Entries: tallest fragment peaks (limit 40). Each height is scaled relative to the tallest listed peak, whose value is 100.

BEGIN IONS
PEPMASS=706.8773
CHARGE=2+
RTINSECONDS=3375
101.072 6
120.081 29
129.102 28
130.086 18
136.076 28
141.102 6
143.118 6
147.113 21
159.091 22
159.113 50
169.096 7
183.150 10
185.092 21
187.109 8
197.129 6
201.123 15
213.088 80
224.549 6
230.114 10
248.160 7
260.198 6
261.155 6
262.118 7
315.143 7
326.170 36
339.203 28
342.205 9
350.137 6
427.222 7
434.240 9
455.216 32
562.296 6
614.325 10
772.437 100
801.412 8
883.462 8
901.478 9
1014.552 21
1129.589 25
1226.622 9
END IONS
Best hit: SVPDLEPLQWTK 99%
Calculated mass: 1411.7347 Da; Intensity explained: 76%; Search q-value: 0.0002; Protein match: Phenylacetyl-CoA ligase (SMACR_01356, A0A8S8ZUW7); Observed mass: 1411.740 Da; Residues whose order the peaks leave open: S1-V2, P7-L8
What each peak is: 147.113 -> y1 +K; 248.160 -> y2 +T; 434.240 -> y3 +W; 562.296 -> y4 +Q; 772.437 -> y6 +PL; 901.478 -> y7 +E; 1014.552 -> y8 +L; 1129.589 -> y9 +D; 187.109 -> b2 +SV; 129.102 -> y1-H2O; 130.086 -> y1-NH3; 883.462 -> y7-H2O; 169.096 -> b2-H2O; 159.113 -> a2; 185.092 -> int. PD-CO; 197.129 -> int. VP; 213.088 -> int. PD; 315.143 -> int. QW; 326.170 -> int. PDL; 339.203 -> int. PLQ; 455.216 -> int. PDLE; 101.072 -> immonium Q; 159.091 -> immonium W

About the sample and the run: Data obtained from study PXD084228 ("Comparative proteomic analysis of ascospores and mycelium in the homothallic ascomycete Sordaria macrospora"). Sampled organism(s): Sordaria macrospora. Recorded for this sample: genotype: wild type; medium: SWG medium. Protease used: trypsin. MS2 spectra: HCD, acquired on Q Exactive HF.